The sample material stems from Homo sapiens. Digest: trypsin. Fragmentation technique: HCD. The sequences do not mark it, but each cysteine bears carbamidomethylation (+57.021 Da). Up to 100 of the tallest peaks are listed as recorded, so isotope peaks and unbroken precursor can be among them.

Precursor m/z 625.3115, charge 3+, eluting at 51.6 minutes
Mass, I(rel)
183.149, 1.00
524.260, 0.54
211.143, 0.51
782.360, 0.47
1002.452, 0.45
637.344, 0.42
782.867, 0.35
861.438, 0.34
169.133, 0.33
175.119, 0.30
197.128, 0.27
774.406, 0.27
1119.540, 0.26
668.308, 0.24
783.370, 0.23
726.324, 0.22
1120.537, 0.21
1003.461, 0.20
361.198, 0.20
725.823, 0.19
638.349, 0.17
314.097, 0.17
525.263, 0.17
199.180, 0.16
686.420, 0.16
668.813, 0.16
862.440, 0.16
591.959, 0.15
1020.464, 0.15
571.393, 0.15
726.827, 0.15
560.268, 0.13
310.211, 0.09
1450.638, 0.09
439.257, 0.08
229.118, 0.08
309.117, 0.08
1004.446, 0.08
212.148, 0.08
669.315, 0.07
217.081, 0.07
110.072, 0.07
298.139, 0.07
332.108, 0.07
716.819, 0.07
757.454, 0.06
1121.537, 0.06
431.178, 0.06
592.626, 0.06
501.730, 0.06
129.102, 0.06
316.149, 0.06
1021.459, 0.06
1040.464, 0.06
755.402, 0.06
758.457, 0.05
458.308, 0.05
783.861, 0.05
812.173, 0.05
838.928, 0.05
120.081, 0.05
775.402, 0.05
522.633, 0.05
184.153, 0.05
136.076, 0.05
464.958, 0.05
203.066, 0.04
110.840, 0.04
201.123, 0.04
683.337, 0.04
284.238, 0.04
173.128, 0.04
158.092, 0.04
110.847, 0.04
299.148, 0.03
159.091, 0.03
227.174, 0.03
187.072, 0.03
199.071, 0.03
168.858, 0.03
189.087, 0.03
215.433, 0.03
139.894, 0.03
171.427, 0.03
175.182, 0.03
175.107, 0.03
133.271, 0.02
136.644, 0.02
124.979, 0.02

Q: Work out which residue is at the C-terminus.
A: R, that is, arginine.

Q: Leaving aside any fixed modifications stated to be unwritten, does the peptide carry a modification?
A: No, there is none to report.

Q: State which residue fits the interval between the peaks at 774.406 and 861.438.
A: Spacing 87.032 -> serine (S), residue mass 87.032.

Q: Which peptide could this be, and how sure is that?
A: VPIIDSEVCSHLYWR (firm)

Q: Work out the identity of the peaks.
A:
110.072	Imm-H
136.076	Imm-Y
158.092	y1-NH3
159.091	Imm-W
169.133	a2
175.119	y1
197.128	b2
298.139	int. IDS-H2O
310.211	b3
314.097	int. DSE-H2O
316.149	int. IDS
332.108	int. DSE
361.198	y2
431.178	int. DSEV
439.257	int. PIID
524.260	y3
525.263	y3 isotope
637.344	y4
638.349	y4 isotope
726.324	y11²⁺
726.827	y11²⁺ isotope
774.406	y5
861.438	y6
862.440	y6 isotope
1004.446	y7-NH3

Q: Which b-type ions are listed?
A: b2 and b3.